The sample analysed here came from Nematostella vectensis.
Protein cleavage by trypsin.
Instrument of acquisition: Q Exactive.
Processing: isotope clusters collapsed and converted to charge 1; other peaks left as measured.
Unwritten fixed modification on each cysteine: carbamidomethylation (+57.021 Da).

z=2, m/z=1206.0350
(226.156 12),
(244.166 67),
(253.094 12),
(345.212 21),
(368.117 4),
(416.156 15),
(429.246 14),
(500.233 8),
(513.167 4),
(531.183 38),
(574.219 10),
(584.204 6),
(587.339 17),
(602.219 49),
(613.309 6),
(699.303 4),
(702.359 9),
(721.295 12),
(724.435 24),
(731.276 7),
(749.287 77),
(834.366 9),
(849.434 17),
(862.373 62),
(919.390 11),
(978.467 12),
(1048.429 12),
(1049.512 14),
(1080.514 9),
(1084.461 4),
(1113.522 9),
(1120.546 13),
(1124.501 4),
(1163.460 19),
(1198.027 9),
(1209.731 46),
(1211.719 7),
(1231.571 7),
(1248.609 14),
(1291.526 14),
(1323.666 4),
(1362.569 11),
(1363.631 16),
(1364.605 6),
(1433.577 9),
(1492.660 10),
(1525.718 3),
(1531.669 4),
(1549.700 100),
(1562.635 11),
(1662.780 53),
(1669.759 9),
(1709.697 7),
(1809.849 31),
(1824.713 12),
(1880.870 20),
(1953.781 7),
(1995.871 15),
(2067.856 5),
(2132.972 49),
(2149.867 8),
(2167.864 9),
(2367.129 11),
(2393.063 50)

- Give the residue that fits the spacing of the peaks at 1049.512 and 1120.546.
  The observed gap, 71.034, agrees with the residue mass of alanine (A), 71.037.

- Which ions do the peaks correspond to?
  226.16 [y2-H2O]; 244.17 [y2]; 253.09 [internal DH]; 345.21 [y3]; 368.12 [internal DHD]; 416.16 [b3]; 513.17 [b4-H2O]; 531.18 [b4]; 584.20 [b5-H2O]; 587.34 [y5]; 602.22 [b5]; 702.36 [y6]; 721.30 [a6]; 731.28 [b6-H2O]; 749.29 [b6]; 849.43 [y7]; 862.37 [b7]; 919.39 [b8]; 978.47 [y8]; 1048.43 [b9]; 1049.51 [y9]; 1084.46 [b19 2+]; 1120.55 [y10]; 1124.50 [y20 2+]; 1163.46 [b10]; 1231.57 [y11-NH3]; 1248.61 [y11]; 1291.53 [b11]; 1362.57 [b12]; 1363.63 [y12]; 1433.58 [b13]; 1492.66 [y13]; 1531.67 [y14-H2O]; 1549.70 [y14]; 1562.64 [b14]; 1662.78 [y15]; 1709.70 [b15]; 1809.85 [y16]; 1824.71 [b16]; 1880.87 [y17]; 1953.78 [b17]; 2132.97 [y19]; 2149.87 [b19-H2O]

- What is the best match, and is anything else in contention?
  YDHDAFLGEDQAAEFDELTPK [99%]

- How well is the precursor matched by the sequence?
  Theoretical m/z 1206.0373; mass error -1.9 ppm.

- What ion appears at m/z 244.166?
  The annotation at m/z 244.166 is y2, which stands for the last 2 residues (PK), charge 1+.